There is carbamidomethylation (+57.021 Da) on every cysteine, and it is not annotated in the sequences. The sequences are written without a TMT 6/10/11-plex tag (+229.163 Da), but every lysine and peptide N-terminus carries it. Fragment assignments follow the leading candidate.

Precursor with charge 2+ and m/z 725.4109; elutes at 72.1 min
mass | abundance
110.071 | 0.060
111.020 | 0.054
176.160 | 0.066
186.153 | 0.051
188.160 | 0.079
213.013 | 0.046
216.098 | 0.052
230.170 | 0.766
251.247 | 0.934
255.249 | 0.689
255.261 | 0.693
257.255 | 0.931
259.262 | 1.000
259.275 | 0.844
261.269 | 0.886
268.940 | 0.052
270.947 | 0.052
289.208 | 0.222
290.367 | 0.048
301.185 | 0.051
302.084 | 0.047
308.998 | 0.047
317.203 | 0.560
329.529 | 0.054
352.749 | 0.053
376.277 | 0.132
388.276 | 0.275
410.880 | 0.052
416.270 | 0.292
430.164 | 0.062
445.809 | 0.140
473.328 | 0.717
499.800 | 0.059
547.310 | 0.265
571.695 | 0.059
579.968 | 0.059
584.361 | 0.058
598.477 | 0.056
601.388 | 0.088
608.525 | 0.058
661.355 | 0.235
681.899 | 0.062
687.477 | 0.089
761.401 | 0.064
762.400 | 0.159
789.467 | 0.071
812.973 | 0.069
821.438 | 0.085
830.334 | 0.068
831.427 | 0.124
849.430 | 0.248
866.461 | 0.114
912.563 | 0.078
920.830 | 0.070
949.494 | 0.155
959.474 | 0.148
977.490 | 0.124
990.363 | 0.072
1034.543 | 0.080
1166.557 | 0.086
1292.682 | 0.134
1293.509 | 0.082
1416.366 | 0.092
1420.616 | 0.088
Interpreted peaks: 376.28: y1 +K, 473.33: y2 +P, 601.39: y3 +Q, 789.47: y5 +TS, 1034.54: y7 +MN, 317.20: b1 +S, 416.27: b2 +V, 547.31: b3 +M, 661.36: b4 +N, 762.40: b5 +T, 849.43: b6 +S, 977.49: b7 +Q, 584.36: y3-NH3, 831.43: b6-H2O, 959.47: b7-H2O, 289.21: a1, 388.28: a2, 821.44: a6, 949.49: a7, 230.17: whole tag
ID: SVMNTSQPK (0.99)
Formula: C56[13C]8H110N14[15N]2O19S; Calculated mass: 1448.8063 Da; Mass error: +0.7 ppm; Explained intensity: 36%; Bonds covered: 8 of 8; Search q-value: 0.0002; Neutral mass: 1448.807 Da; Order taken from the database: none

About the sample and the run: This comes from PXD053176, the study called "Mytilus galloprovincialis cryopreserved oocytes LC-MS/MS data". In terms of species, the sample is from Mytilus galloprovincialis. Sample conditions: material: oocytes; multiplexed conditions: seawater control, DMSO 1.5 M, ethylene glycol 1.5 M, each cryoprotectant with flash freezing or monitored slow freezing; fraction: 6. The digest was prepared with trypsin. The spectra were recorded on LTQ Orbitrap Elite.